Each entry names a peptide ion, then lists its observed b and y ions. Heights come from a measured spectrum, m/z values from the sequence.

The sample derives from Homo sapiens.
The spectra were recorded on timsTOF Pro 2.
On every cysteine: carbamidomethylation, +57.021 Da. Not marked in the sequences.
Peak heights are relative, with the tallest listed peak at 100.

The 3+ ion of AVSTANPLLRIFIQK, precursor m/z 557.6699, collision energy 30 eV
275.171	55 y2
388.255	41 y3
535.324	61 y4
564.369	30 y9^2
621.390	40 y10^2
648.408	25 y5
656.909	74 y11^2
707.432	42 y12^2
750.948	100 y13^2
804.509	22 y6
917.593	26 y7
1030.677	31 y8
1127.730	24 y9
1241.773	18 y10
1312.810	27 y11

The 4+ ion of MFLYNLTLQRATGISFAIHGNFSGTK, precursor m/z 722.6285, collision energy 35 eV
279.116	100 b2
392.200	71 b3
392.214	79 y4
424.206	100 y8^2
480.749	72 y9^2
539.282	50 y5
555.264	48 b4
589.801	26 y11^2
633.317	55 y12^2
653.325	53 y6
669.307	75 b5
676.363	29 b11^2
689.859	64 y13^2
710.347	70 y7
718.370	71 y14^2
726.887	80 b12^2
804.412	64 y16^2
847.406	58 y8
946.492	60 y18^2
960.490	42 y9
964.509	61 b17^2
996.522	33 b8
1003.034	47 y19^2
1031.527	38 y10
1053.558	47 y20^2
1110.100	73 y21^2
1167.122	53 y22^2
1248.646	46 b22^2
1248.653	67 y23^2
1265.627	44 y12
1292.162	73 b23^2

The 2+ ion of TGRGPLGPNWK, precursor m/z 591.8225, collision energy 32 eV
315.178	95 b3
333.192	96 y2
372.199	12 b4
544.288	44 y4
582.336	65 b6
601.309	56 y5
639.357	100 b7
714.393	43 y6
736.410	78 b8
811.446	29 y7
850.453	70 b9
868.468	54 y8
1036.532	31 b10

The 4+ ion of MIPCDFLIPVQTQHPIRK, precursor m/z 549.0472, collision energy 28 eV
257.179	14 y4^2
502.215	12 b4
504.291	22 y8^2
513.351	6 y4
553.825	13 y9^2
602.352	100 y10^2
617.242	20 b5
650.410	9 y5
658.893	14 y11^2
764.311	24 b6
778.468	9 y6
877.395	13 b7
879.516	8 y7
926.499	18 y15^2
990.479	9 b8
1007.574	18 y8
1203.696	7 y10

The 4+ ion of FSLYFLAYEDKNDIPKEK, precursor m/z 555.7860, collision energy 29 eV
235.108	42 b2
276.155	95 y2
404.250	56 y3
501.303	88 y4
511.255	27 b4
608.314	29 y10^2
614.387	5 y5
658.324	39 b5
689.846	99 y11^2
725.365	88 y12^2
781.907	100 y13^2
842.445	29 b7
843.457	30 y7
855.441	71 y14^2
936.973	64 y15^2
1086.579	40 y9
1215.622	5 y10
1378.685	27 y11

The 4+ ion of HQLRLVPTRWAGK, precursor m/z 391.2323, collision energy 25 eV
266.125	67 b2
268.159	85 b4^2
309.180	100 y5^2
324.701	66 b5^2
374.235	58 b6^2
379.209	64 b3
408.230	74 y7^2
461.251	28 y4
473.285	67 b8^2
514.306	23 y9^2
535.310	38 b4
551.336	64 b9^2
648.394	32 b5
648.899	95 y11^2
718.399	55 y6
747.462	27 b6
815.452	61 y7
914.521	47 y8
945.563	25 b8

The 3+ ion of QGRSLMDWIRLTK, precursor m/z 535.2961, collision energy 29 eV
248.160	51 y2
408.758	25 y6^2
466.272	58 y7^2
517.346	24 y4
531.792	68 y8^2
542.305	62 b5
622.322	57 b10^2
630.430	11 y5
631.850	65 y10^2
673.345	45 b6
678.864	92 b11^2
729.388	100 b12^2
738.411	59 y12^2
788.372	63 b7
816.509	56 y6
931.536	59 y7

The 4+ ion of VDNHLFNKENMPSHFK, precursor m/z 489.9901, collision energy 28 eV
294.181	39 y2
431.240	13 y3
466.204	50 b4
518.272	39 y4
579.289	58 b5
606.294	37 b10^2
615.325	100 y5
616.298	66 y10^2
689.832	12 y11^2
726.357	13 b6
746.365	38 y6
746.374	17 y12^2
814.904	60 y13^2
860.408	11 y7
929.439	43 y15^2
989.451	51 y8